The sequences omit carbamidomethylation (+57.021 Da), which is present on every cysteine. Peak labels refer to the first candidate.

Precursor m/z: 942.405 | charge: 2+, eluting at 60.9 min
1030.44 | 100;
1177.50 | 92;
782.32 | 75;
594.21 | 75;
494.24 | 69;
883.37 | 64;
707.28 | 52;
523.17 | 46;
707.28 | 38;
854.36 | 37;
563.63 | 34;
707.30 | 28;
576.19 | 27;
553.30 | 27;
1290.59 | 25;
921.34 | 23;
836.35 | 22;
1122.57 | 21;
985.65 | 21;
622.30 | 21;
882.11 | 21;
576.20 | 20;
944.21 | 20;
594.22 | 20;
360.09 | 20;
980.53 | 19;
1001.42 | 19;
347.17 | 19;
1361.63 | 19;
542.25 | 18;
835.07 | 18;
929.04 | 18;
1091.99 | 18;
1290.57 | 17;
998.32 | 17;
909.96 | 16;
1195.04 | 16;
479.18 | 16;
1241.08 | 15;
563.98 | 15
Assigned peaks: y3 (347.17), y4 (494.24), y6 (622.30), y7 (782.32), y8 (883.37), y9 (1030.44), y10 (1177.50), y11 (1290.59), y12 (1361.63), b4 (523.17), b5 (594.21), b6 (707.28), b7 (854.36), b8 (1001.42), b5-H2O (576.19), b7-H2O (836.35), internal-DEYA (479.18)
Match: DDEYALFFTCGAFGDR, 99%
Mods: only the fixed ones | Formula: C84H114N20O28S | Explained intensity: 62% | Bonds covered: 9 of 15 | Source protein: 2-aminoethylphosphonate--pyruvate transaminase (NEF87_002045, A0ABY6HQH5) | Taxon: Candidatus Lokiarchaeum | Measured neutral mass: 1882.795 Da | Residues whose order the peaks leave open: D1-Y4, G11-A12, G14-R16

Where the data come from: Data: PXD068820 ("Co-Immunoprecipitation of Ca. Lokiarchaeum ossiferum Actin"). organism=Candidatus Lokiarchaeum ossiferum. Experimental condition: material: formaldehyde-crosslinked cell lysate; treatment: IgG beads (control); extract: immunoprecipitation, on-bead digest. Digestion was done with trypsin. MS instrument: timsTOF HT.